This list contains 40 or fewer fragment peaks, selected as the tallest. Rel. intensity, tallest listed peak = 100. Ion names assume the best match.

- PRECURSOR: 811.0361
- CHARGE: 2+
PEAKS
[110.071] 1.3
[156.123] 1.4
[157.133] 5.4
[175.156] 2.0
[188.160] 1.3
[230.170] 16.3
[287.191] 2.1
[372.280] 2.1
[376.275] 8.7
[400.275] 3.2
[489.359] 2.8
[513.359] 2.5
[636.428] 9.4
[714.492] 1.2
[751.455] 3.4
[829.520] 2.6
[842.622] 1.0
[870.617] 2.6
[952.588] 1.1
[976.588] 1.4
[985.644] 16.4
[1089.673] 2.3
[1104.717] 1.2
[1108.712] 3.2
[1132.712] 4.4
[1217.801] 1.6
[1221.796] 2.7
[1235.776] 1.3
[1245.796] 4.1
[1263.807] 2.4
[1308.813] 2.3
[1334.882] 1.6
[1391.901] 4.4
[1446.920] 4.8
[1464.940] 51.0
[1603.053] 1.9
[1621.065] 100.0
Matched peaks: 376.275: y1, 489.359: y2, 636.428: y3, 751.455: y4, 1108.712: y5, 1221.796: y6, 1334.882: y7, 287.191: b1, 400.275: b2, 513.359: b3, 870.617: b4, 985.644: b5, 1132.712: b6, 1245.796: b7, 372.280: a2, 842.622: a4, 1104.717: a6, 1217.801: a7, 1621.065: precursor, 230.170: cleaved tag
Likeliest peptide: (+229.16)-GLLK(+229.16)DFLK(+229.16) (high)
Modifications: a TMT 6/10/11-plex tag on the N-terminus, a TMT 6/10/11-plex tag on K4 and a TMT 6/10/11-plex tag on K8 | Calculated monoisotopic mass: 1620.0583 Da | Backbone bonds with an ion: 7 of 7

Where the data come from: The specimen is from Homo sapiens. Recorded for this sample: material: esophageal biopsy; multiplexed: Barrett's esophagus, paired adjacent normal and non-Barrett's control biopsies. Enzymatic digestion was performed using trypsin. The instrument in this experiment was Q Exactive HF-X. Fragment peaks have been charge-reduced to 1+ wherever their charge could be determined.